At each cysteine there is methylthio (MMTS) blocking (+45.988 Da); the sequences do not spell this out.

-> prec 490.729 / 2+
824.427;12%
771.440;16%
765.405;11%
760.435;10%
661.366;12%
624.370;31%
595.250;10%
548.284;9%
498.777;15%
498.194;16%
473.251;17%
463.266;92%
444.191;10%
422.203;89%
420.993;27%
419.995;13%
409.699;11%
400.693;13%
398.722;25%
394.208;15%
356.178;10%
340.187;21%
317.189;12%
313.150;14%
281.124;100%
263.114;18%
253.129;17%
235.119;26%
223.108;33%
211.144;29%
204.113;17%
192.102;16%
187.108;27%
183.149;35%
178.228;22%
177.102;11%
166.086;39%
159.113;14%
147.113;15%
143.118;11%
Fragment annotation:
159.113 a2
166.086 y1
187.108 b2
223.108 y2
Suggested sequence: VSPTNMQGF 0.45
Neutral mass: 979.443 Da

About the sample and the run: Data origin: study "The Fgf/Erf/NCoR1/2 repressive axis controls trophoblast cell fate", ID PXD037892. Biological source: Mus musculus. The sample: strain: TSGFP trophoblast stem cell line; material: trophoblast stem cells; genotype: Tbl1x-3xFlag overexpression; treatment: PD0325901; dose: 3 µM; extract: anti-FLAG co-immunoprecipitation of nuclear extract, on-bead digest; method: Orbitrap Fusion Lumos. The enzyme used for digestion was trypsin. Fragmentation: HCD.